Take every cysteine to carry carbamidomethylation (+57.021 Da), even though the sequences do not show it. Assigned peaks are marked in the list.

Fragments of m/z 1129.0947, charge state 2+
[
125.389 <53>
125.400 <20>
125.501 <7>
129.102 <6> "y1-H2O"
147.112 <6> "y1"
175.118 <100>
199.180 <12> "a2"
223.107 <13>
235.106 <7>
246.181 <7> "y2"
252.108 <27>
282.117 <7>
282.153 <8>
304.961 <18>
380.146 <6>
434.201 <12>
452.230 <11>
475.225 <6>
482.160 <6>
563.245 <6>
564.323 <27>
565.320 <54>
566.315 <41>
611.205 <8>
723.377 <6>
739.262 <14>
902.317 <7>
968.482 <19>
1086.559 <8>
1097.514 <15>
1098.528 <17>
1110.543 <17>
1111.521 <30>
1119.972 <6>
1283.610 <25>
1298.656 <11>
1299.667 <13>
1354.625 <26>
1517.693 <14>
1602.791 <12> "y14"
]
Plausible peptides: {"IISNNLSNIEELKEIDADVK": "60%", "other": "40%"}
Neutral mass: 2256.175 Da

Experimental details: Sample from Mus musculus. Sample conditions: material: male germ cells; fraction: fraction 1. The peptides result from digestion with trypsin. MS2 spectra: HCD, acquired on Q Exactive HF.